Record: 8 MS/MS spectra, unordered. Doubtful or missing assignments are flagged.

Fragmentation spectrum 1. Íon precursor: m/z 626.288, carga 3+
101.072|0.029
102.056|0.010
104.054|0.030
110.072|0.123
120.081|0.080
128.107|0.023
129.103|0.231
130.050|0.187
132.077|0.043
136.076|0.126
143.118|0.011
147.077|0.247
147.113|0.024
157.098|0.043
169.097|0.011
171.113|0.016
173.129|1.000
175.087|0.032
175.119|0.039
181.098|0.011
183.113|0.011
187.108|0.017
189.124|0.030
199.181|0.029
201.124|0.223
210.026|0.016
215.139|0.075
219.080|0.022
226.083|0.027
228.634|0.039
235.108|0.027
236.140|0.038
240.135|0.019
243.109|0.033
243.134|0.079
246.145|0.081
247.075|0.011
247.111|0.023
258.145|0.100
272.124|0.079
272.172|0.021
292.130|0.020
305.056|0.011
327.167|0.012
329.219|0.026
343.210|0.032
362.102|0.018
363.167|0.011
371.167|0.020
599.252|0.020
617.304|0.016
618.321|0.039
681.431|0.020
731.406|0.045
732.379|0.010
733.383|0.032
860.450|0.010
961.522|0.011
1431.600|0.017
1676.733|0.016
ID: SLGVDMDDKNNAHYAVQ - 80%
Interpreted peaks:
101.072|0.029 imm Q
102.056|0.010 n/a
104.054|0.030 imm M
110.072|0.123 imm H
120.081|0.080 n/a
128.107|0.023 n/a
129.103|0.231 internal-GV-CO
130.050|0.187 y1-NH3
132.077|0.043 n/a
136.076|0.126 imm Y
143.118|0.011 internal-LG-CO
147.077|0.247 y1
147.113|0.024 n/a
157.098|0.043 internal-GV
169.097|0.011 n/a
171.113|0.016 internal-LG
173.129|1.000 a2
175.087|0.032 n/a
175.119|0.039 n/a
181.098|0.011 n/a
183.113|0.011 b2-H2O
187.108|0.017 n/a
189.124|0.030 n/a
199.181|0.029 n/a
201.124|0.223 b2
210.026|0.016 n/a
215.139|0.075 n/a
219.080|0.022 internal-DM-CO
226.083|0.027 n/a
228.634|0.039 n/a
235.108|0.027 internal-YA
236.140|0.038 n/a
240.135|0.019 b3-H2O
243.109|0.033 n/a
243.134|0.079 n/a
246.145|0.081 y2
247.075|0.011 internal-DM
247.111|0.023 n/a
258.145|0.100 b3
272.124|0.079 internal-GVD
272.172|0.021 n/a
292.130|0.020 n/a
305.056|0.011 n/a
327.167|0.012 n/a
329.219|0.026 n/a
343.210|0.032 n/a
362.102|0.018 internal-DMD
363.167|0.011 n/a
371.167|0.020 n/a
599.252|0.020 n/a
617.304|0.016 y5
618.321|0.039 n/a
681.431|0.020 n/a
731.406|0.045 n/a
732.379|0.010 n/a
733.383|0.032 n/a
860.450|0.010 n/a
961.522|0.011 n/a
1431.600|0.017 n/a
1676.733|0.016 y15

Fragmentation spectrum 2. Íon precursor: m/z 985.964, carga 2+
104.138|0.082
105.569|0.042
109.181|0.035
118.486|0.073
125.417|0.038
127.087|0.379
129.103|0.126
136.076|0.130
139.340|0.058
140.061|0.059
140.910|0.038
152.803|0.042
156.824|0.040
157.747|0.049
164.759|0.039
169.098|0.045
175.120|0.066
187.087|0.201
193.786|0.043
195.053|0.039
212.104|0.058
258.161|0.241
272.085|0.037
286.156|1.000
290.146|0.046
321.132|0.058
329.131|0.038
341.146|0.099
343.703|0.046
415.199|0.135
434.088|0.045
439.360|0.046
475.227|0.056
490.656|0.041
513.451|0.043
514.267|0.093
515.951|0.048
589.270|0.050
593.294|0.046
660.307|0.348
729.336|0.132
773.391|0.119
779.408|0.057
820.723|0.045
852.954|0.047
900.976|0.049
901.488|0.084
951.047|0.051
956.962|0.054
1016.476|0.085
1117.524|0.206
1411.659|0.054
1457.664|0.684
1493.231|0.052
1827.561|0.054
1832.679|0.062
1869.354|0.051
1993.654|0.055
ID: VWLDPNETNEIANANS[+27.9949]R - 90%
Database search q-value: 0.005; Taxon: Mus musculus
Interpreted peaks:
104.138|0.082 n/a
105.569|0.042 n/a
109.181|0.035 n/a
118.486|0.073 n/a
125.417|0.038 n/a
127.087|0.379 n/a
129.103|0.126 n/a
136.076|0.130 n/a
139.340|0.058 n/a
140.061|0.059 n/a
140.910|0.038 n/a
152.803|0.042 n/a
156.824|0.040 n/a
157.747|0.049 n/a
164.759|0.039 n/a
169.098|0.045 n/a
175.120|0.066 y1
187.087|0.201 n/a
193.786|0.043 n/a
195.053|0.039 n/a
212.104|0.058 internal-PN
258.161|0.241 a2
272.085|0.037 n/a
286.156|1.000 b2
290.146|0.046 y2
321.132|0.058 n/a
329.131|0.038 n/a
341.146|0.099 internal-PNE
343.703|0.046 n/a
415.199|0.135 internal-WLD
434.088|0.045 n/a
439.360|0.046 n/a
475.227|0.056 y4
490.656|0.041 n/a
513.451|0.043 n/a
514.267|0.093 b4
515.951|0.048 n/a
589.270|0.050 y5
593.294|0.046 n/a
660.307|0.348 y6
729.336|0.132 y13++
773.391|0.119 y7
779.408|0.057 n/a
820.723|0.045 n/a
852.954|0.047 n/a
900.976|0.049 n/a
901.488|0.084 n/a
951.047|0.051 n/a
956.962|0.054 n/a
1016.476|0.085 y9
1117.524|0.206 y10
1411.659|0.054 n/a
1457.664|0.684 y13
1493.231|0.052 n/a
1827.561|0.054 n/a
1832.679|0.062 n/a
1869.354|0.051 n/a
1993.654|0.055 n/a

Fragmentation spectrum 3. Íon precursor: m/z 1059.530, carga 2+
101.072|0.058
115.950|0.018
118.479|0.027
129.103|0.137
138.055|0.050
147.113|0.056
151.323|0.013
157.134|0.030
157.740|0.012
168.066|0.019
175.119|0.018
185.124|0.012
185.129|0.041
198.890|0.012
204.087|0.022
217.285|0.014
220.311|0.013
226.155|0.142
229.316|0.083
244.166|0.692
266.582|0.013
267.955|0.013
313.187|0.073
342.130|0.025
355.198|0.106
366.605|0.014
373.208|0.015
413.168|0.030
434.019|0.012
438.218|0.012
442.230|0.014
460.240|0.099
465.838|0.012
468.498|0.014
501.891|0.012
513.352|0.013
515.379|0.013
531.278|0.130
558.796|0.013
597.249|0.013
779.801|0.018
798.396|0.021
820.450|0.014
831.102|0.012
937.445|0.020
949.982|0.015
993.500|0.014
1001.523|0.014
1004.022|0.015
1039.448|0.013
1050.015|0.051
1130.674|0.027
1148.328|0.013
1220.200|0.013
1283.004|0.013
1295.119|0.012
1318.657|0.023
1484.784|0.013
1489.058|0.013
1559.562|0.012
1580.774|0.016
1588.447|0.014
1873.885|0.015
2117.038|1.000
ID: ALQEEIDRESGKTEASEPK via the M+1 peak - 90%
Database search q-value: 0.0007; Taxon: Mus musculus
Interpreted peaks:
101.072|0.058 imm Q
115.950|0.018 n/a
118.479|0.027 n/a
129.103|0.137 y1-H2O
138.055|0.050 n/a
147.113|0.056 y1
151.323|0.013 n/a
157.134|0.030 a2
157.740|0.012 n/a
168.066|0.019 n/a
175.119|0.018 n/a
185.124|0.012 n/a
185.129|0.041 b2
198.890|0.012 n/a
204.087|0.022 n/a
217.285|0.014 n/a
220.311|0.013 n/a
226.155|0.142 y2-H2O
229.316|0.083 n/a
244.166|0.692 y2
266.582|0.013 n/a
267.955|0.013 n/a
313.187|0.073 b3
342.130|0.025 n/a
355.198|0.106 y3-H2O
366.605|0.014 n/a
373.208|0.015 y3
413.168|0.030 n/a
434.019|0.012 n/a
438.218|0.012 n/a
442.230|0.014 b4
460.240|0.099 y4
465.838|0.012 n/a
468.498|0.014 n/a
501.891|0.012 n/a
513.352|0.013 n/a
515.379|0.013 n/a
531.278|0.130 y5
558.796|0.013 n/a
597.249|0.013 n/a
779.801|0.018 n/a
798.396|0.021 n/a
820.450|0.014 n/a
831.102|0.012 n/a
937.445|0.020 b17++
949.982|0.015 n/a
993.500|0.014 n/a
1001.523|0.014 n/a
1004.022|0.015 n/a
1039.448|0.013 n/a
1050.015|0.051 prec-H2O++
1130.674|0.027 n/a
1148.328|0.013 n/a
1220.200|0.013 n/a
1283.004|0.013 n/a
1295.119|0.012 n/a
1318.657|0.023 y12
1484.784|0.013 n/a
1489.058|0.013 n/a
1559.562|0.012 n/a
1580.774|0.016 n/a
1588.447|0.014 n/a
1873.885|0.015 b17
2117.038|1.000 prec

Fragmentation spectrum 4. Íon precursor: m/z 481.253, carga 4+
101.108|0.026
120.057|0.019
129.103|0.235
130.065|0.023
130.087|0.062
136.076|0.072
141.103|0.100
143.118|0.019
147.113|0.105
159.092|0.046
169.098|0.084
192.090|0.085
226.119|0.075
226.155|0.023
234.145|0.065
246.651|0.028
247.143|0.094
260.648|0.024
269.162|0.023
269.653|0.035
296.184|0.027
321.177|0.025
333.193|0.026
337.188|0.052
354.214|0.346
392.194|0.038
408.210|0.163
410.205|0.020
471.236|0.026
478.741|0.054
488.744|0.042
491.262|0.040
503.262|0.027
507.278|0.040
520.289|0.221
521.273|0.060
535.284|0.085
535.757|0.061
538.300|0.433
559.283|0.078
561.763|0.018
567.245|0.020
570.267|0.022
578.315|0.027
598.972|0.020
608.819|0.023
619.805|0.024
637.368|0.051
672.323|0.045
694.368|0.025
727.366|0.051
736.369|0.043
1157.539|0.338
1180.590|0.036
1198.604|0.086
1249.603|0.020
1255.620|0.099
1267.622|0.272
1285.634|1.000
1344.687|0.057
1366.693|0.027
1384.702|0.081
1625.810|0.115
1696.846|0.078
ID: unidentified

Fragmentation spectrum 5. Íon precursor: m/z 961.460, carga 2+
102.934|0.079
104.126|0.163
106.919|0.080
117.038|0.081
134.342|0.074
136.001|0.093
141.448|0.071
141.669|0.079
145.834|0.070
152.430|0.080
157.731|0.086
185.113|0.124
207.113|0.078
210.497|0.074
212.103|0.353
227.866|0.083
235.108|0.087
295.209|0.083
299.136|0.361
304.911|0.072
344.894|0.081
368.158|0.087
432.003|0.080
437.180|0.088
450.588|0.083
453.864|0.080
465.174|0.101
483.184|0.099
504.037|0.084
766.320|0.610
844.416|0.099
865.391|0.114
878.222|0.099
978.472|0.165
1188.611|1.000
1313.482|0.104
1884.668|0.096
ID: unassigned

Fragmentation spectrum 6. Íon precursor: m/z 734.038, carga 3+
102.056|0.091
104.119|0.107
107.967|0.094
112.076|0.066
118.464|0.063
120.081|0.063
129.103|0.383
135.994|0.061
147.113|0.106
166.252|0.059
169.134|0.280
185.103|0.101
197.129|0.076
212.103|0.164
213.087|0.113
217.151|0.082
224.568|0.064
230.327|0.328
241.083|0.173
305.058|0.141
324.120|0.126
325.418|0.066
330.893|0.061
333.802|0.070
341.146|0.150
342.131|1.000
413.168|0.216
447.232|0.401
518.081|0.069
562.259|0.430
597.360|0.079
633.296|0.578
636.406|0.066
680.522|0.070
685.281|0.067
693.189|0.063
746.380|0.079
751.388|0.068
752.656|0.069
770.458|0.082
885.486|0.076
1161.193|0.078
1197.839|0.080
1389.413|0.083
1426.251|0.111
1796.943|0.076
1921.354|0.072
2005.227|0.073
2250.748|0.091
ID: KKVWLDPNETNEIAN[+0.9840]ANSR - 90%
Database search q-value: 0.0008; Taxon: Mus musculus
Interpreted peaks:
102.056|0.091 imm E
104.119|0.107 n/a
107.967|0.094 n/a
112.076|0.066 n/a
118.464|0.063 n/a
120.081|0.063 n/a
129.103|0.383 b2++
135.994|0.061 n/a
147.113|0.106 n/a
166.252|0.059 n/a
169.134|0.280 n/a
185.103|0.101 n/a
197.129|0.076 n/a
212.103|0.164 n/a
213.087|0.113 n/a
217.151|0.082 n/a
224.568|0.064 n/a
230.327|0.328 n/a
241.083|0.173 n/a
305.058|0.141 n/a
324.120|0.126 n/a
325.418|0.066 n/a
330.893|0.061 n/a
333.802|0.070 n/a
341.146|0.150 internal-PNE
342.131|1.000 n/a
413.168|0.216 n/a
447.232|0.401 y4
518.081|0.069 n/a
562.259|0.430 y5
597.360|0.079 n/a
633.296|0.578 y6
636.406|0.066 n/a
680.522|0.070 n/a
685.281|0.067 internal-PNETNE
693.189|0.063 n/a
746.380|0.079 y7
751.388|0.068 n/a
752.656|0.069 n/a
770.458|0.082 b6
885.486|0.076 n/a
1161.193|0.078 n/a
1197.839|0.080 n/a
1389.413|0.083 n/a
1426.251|0.111 n/a
1796.943|0.076 n/a
1921.354|0.072 n/a
2005.227|0.073 n/a
2250.748|0.091 n/a

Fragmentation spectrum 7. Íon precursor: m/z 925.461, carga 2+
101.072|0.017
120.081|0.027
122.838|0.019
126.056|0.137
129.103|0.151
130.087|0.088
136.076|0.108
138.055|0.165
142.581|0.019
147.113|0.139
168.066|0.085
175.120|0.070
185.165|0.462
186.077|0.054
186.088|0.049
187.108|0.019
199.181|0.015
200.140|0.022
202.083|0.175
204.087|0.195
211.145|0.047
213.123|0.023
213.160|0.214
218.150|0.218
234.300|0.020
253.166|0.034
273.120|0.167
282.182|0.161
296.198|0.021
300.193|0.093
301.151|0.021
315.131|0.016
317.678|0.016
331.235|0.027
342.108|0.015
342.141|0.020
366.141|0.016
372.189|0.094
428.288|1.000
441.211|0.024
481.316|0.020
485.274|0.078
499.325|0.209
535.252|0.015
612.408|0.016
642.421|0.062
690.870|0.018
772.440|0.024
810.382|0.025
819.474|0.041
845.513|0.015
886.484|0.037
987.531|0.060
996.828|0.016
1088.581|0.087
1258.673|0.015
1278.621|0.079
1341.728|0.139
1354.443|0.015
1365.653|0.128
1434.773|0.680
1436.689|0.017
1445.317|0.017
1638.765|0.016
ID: IVSNASC[+71.0371]TTNC[+57.0215]LSPLAK - 60%
Interpreted peaks:
101.072|0.017 n/a
120.081|0.027 n/a
122.838|0.019 n/a
126.056|0.137 n/a
129.103|0.151 y1-H2O
130.087|0.088 y1-NH3
136.076|0.108 n/a
138.055|0.165 n/a
142.581|0.019 n/a
147.113|0.139 y1
168.066|0.085 n/a
175.120|0.070 n/a
185.165|0.462 a2
186.077|0.054 n/a
186.088|0.049 internal-NA
187.108|0.019 internal-VS
199.181|0.015 n/a
200.140|0.022 y2-H2O
202.083|0.175 internal-SN
204.087|0.195 n/a
211.145|0.047 internal-PL
213.123|0.023 n/a
213.160|0.214 b2
218.150|0.218 y2
234.300|0.020 n/a
253.166|0.034 n/a
273.120|0.167 internal-SNA
282.182|0.161 b3-H2O
296.198|0.021 n/a
300.193|0.093 b3
301.151|0.021 internal-VSN
315.131|0.016 n/a
317.678|0.016 n/a
331.235|0.027 y3
342.108|0.015 n/a
342.141|0.020 n/a
366.141|0.016 n/a
372.189|0.094 internal-VSNA
428.288|1.000 y4
441.211|0.024 n/a
481.316|0.020 n/a
485.274|0.078 b5
499.325|0.209 n/a
535.252|0.015 n/a
612.408|0.016 n/a
642.421|0.062 n/a
690.870|0.018 n/a
772.440|0.024 n/a
810.382|0.025 y15-H2O++
819.474|0.041 n/a
845.513|0.015 n/a
886.484|0.037 n/a
987.531|0.060 n/a
996.828|0.016 n/a
1088.581|0.087 n/a
1258.673|0.015 n/a
1278.621|0.079 y11
1341.728|0.139 n/a
1354.443|0.015 n/a
1365.653|0.128 y12
1434.773|0.680 n/a
1436.689|0.017 y13
1445.317|0.017 n/a
1638.765|0.016 n/a

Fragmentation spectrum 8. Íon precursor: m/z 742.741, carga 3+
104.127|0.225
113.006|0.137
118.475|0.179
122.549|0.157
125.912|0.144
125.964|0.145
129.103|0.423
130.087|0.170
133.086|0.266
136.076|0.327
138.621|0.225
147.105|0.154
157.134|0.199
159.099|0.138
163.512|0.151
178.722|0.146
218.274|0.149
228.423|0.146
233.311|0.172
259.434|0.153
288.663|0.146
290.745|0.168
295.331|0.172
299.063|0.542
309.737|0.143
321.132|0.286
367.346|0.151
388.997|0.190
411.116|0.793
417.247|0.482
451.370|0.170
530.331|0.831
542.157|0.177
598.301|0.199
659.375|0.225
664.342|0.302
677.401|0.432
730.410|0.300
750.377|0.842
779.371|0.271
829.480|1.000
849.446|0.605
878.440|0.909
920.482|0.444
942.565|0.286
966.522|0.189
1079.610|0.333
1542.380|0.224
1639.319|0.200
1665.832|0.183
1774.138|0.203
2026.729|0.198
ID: KPAGPSVSELIVQAVSSSK[+57.0215]ER - 25% / KPAGPSVSELIVQAVSSSKE[+57.0215]R - 15%
These differ only in where the modification sits.
Interpreted peaks under the best match:
104.127|0.225 n/a
113.006|0.137 n/a
118.475|0.179 n/a
122.549|0.157 n/a
125.912|0.144 n/a
125.964|0.145 n/a
129.103|0.423 n/a
130.087|0.170 n/a
133.086|0.266 n/a
136.076|0.327 n/a
138.621|0.225 n/a
147.105|0.154 n/a
157.134|0.199 n/a
159.099|0.138 n/a
163.512|0.151 n/a
178.722|0.146 n/a
218.274|0.149 n/a
228.423|0.146 n/a
233.311|0.172 n/a
259.434|0.153 n/a
288.663|0.146 y4++
290.745|0.168 n/a
295.331|0.172 n/a
299.063|0.542 n/a
309.737|0.143 n/a
321.132|0.286 n/a
367.346|0.151 n/a
388.997|0.190 n/a
411.116|0.793 n/a
417.247|0.482 n/a
451.370|0.170 n/a
530.331|0.831 n/a
542.157|0.177 n/a
598.301|0.199 n/a
659.375|0.225 n/a
664.342|0.302 n/a
677.401|0.432 n/a
730.410|0.300 b15-NH3++
750.377|0.842 y6
779.371|0.271 n/a
829.480|1.000 n/a
849.446|0.605 y7
878.440|0.909 n/a
920.482|0.444 y8
942.565|0.286 n/a
966.522|0.189 b10
1079.610|0.333 b11
1542.380|0.224 n/a
1639.319|0.200 n/a
1665.832|0.183 n/a
1774.138|0.203 n/a
2026.729|0.198 n/a

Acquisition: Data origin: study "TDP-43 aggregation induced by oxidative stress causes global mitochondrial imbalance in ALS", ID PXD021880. The analysed material came from Mus musculus. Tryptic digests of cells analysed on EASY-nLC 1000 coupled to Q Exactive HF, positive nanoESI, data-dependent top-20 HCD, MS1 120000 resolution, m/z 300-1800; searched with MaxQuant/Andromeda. Cleavage enzyme: trypsin. Mass spectrometer used: Q Exactive HF. Processing: isotope clusters collapsed and converted to charge 1; other peaks left as measured.